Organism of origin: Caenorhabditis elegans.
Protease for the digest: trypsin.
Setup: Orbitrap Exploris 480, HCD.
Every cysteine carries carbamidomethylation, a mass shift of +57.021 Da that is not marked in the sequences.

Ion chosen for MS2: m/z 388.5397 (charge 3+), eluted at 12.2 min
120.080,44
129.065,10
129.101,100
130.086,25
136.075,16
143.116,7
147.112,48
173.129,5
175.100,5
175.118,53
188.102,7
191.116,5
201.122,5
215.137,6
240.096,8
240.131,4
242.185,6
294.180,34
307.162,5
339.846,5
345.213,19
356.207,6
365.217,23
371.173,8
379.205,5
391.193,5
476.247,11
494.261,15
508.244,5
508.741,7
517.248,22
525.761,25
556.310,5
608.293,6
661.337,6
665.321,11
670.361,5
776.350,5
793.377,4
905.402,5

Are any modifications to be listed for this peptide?
Negative.

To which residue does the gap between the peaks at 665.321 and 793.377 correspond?
The match is glutamine (Q): gap 128.056, residue mass 128.059.

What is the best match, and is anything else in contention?
1. LKEQGNEAFK 99%

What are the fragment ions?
{"Imm-F": 120.080, "y1-H2O": 129.101, "y1-NH3": 130.086, "y1": 147.112, "b2": 242.185, "y2": 294.180, "y3": 365.217, "b7-H2O²⁺": 391.193, "y4-H2O": 476.247, "y4": 494.261, "y9-NH3²⁺": 517.248, "y9²⁺": 525.761, "b5": 556.310, "y6": 665.321, "y7-NH3": 776.350, "y7": 793.377, "y8-NH3": 905.402}

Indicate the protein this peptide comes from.
RNA polymerase II-associated protein 3 (rpap-3, Q18405), residues 11 to 20.

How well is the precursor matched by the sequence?
Computed m/z 388.5400, giving -0.8 ppm error.

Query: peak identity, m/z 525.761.
What appears at m/z 525.761 is y9²⁺, namely the last 9 residues (KEQGNEAFK), charge 2+.

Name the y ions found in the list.
y1, y2, y3, y4, y6, y7 and y9.